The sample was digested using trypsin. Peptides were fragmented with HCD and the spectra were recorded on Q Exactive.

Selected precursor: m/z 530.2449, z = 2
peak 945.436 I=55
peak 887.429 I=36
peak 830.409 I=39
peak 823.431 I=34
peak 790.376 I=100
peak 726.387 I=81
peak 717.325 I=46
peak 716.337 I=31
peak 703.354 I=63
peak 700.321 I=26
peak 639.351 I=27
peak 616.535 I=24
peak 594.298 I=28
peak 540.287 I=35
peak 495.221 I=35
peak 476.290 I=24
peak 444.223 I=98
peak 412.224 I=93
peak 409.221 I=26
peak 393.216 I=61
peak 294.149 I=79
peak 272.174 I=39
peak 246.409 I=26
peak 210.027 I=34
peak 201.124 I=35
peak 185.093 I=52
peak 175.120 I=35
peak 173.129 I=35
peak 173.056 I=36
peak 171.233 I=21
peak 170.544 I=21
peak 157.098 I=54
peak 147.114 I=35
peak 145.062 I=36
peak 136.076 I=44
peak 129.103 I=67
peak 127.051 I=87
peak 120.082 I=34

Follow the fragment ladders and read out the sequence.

The precursor, m/z 530.2449 with charge state 2+, has neutral mass 1058.475 Da.

The y ladder begins at 19.018 (water plus a proton) and is read from the C-terminus:
y1 147.114: +128.096 = K
y2 294.149: +147.035 = M(+15.99)
y3 393.216: +99.067 = V
y4 540.287: +147.071 = F
y5 703.354: +163.067 = Y
y6 790.376: +87.022 = S
y7 887.429: +97.053 = P
Between the last y ion and the whole peptide (MH+): 172.05 = a gap, perhaps D + G

Reading, N- to C-terminus: [gap 172.05]PSYFVM(ox)K (unresolved stretches are given as masses).

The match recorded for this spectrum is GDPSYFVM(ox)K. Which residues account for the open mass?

172.05: GD, 172.048 by calculation
Calculated mass 1058.474 Da; observed 1058.475 Da.

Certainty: 99%
Peak assignments:
| m/z | ion |
|---|---|
| 120.082 | imm(F) |
| 129.103 | y1-H2O |
| 136.076 | imm(Y) |
| 145.062 | a2 |
| 147.114 | y1 |
| 173.056 | b2 |
| 294.149 | y2 |
| 393.216 | y3 |
| 412.224 | y7-CH4SO^2+ |
| 444.223 | y7^2+ |
| 476.290 | y4-CH4SO |
| 540.287 | y4 |
| 594.298 | int(PSYFV) |
| 639.351 | y5-CH4SO |
| 703.354 | y5 |
| 726.387 | y6-CH4SO |
| 790.376 | y6 |
| 887.429 | y7 |